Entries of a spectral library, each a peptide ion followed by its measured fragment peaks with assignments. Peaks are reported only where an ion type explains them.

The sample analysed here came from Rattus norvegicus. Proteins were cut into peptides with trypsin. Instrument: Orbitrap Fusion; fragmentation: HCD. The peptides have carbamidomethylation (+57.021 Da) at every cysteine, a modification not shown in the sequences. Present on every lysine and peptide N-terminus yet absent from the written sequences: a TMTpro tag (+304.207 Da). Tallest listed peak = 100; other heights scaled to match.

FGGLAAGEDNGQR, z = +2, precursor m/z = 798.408
158.092 [4.0] (y1-NH3),
175.119 [26.6] (y1),
286.151 [4.1] (y2-NH3),
305.215 [24.1] (whole tag),
343.172 [3.9] (y3-NH3),
360.199 [9.4] (y3),
424.288 [13.4] (a1),
452.283 [20.2] (b1),
457.215 [17.1] (y4-NH3),
474.242 [100.0] (y4),
509.304 [6.3] (b2),
566.325 [8.7] (b3),
572.242 [3.9] (y5-NH3),
589.269 [16.1] (y5),
651.414 [8.2] (a4),
679.409 [13.8] (b4),
750.447 [13.4] (b5),
775.333 [7.8] (y7),
789.403 [3.2] (parent-H2O(2+)),
821.484 [9.0] (b6),
846.369 [6.3] (y8),
917.406 [9.5] (y9),
1007.548 [3.4] (b8),
1030.492 [4.1] (y10),
1087.511 [5.1] (y11),
1122.574 [6.9] (b9),
1144.533 [17.0] (y12)
Chance of being right: 0.99

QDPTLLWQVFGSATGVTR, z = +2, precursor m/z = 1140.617
159.092 [4.7] (W immonium),
175.119 [15.0] (y1),
259.140 [5.4] (y2-NH3),
276.167 [3.8] (y2),
305.215 [14.4] (whole tag),
314.135 [2.4] (internal-DPT),
315.145 [3.0] (internal-WQ),
405.278 [13.5] (a1),
432.257 [4.2] (y4),
433.273 [31.9] (b1),
533.305 [3.8] (y5),
548.300 [100.0] (b2),
604.342 [3.5] (y6),
691.374 [3.5] (y7),
746.400 [9.8] (b4),
748.395 [8.3] (y8),
831.489 [6.1] (a5),
859.484 [12.6] (b5),
895.463 [11.4] (y9),
944.573 [3.2] (a6),
972.568 [15.4] (b6),
994.531 [7.4] (y10),
995.534 [7.5] (y10 13C),
1122.590 [7.2] (y11),
1123.592 [7.4] (y11 13C),
1132.114 [2.7] (parent-NH3(2+)),
1158.648 [3.9] (b7),
1308.670 [9.5] (y12),
1309.671 [12.7] (y12 13C),
1421.752 [5.0] (y13),
1422.758 [8.3] (y13 13C),
1732.937 [12.8] (y16),
1848.970 [5.4] (b14)
Chance of being right: 0.99

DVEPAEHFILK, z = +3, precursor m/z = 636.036
120.081 [7.3] (F immonium),
169.097 [5.7] (internal-PA),
239.114 [3.5] (internal-EH-CO),
249.098 [6.3] (internal-EH-H2O),
257.140 [14.0] (internal-HF-CO),
267.109 [10.7] (internal-EH),
285.134 [10.3] (internal-HF),
298.140 [16.8] (internal-EPA),
305.214 [12.9] (whole tag),
398.218 [5.0] (internal-HFI),
414.177 [4.8] (internal-EHF),
420.241 [29.0] (b1),
435.198 [10.3] (internal-PAEH),
451.320 [72.7] (y1),
481.311 [7.7] (y5(2+)),
519.309 [19.7] (b2),
532.769 [5.0] (b7-H2O(2+)),
541.775 [68.4] (b7(2+)),
564.403 [70.3] (y2),
582.267 [6.4] (internal-PAEHF),
606.304 [2.3] (b8-H2O(2+)),
615.309 [21.2] (b8(2+)),
620.357 [8.2] (a3),
629.877 [4.7] (y8(2+)),
648.352 [90.3] (b3),
671.851 [6.0] (b9(2+)),
677.487 [49.7] (y3),
695.349 [3.5] (internal-PAEHFI),
745.404 [3.4] (b4),
788.447 [7.9] (a5),
798.428 [2.4] (b5-H2O),
816.441 [26.2] (b5),
824.556 [32.3] (y4),
917.489 [13.1] (a6),
945.484 [100.0] (b6),
961.614 [5.1] (y5),
1082.542 [3.2] (b7)
Chance of being right: 0.99

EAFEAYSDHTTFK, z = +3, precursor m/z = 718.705
120.081 [17.1] (F immonium),
136.076 [60.9] (Y immonium),
221.103 [6.7] (internal-HT-H2O),
225.098 [9.6] (internal-DH-CO),
239.114 [13.0] (internal-HT),
253.093 [16.9] (internal-DH),
305.214 [44.7] (whole tag),
340.125 [7.8] (internal-SDH),
348.155 [11.6] (internal-AFE),
406.262 [8.9] (a1),
434.257 [43.5] (b1),
451.320 [100.0] (y1),
460.269 [12.8] (y5-H2O(2+)),
477.299 [8.2] (a2),
505.294 [39.0] (b2),
561.298 [6.0] (y7-H2O(2+)),
598.388 [32.0] (y2),
624.367 [8.7] (a3),
652.362 [30.2] (b3),
677.814 [9.9] (b9(2+)),
699.435 [52.0] (y3),
713.035 [9.2] (parent-NH3(3+)),
728.339 [5.9] (b10(2+)),
753.409 [7.3] (a4),
781.405 [48.9] (b4),
800.483 [35.3] (y4),
852.441 [52.3] (b5),
937.541 [8.6] (y5),
1015.503 [6.2] (b6),
1102.539 [10.4] (b7),
1217.562 [31.5] (b8)
Chance of being right: 0.99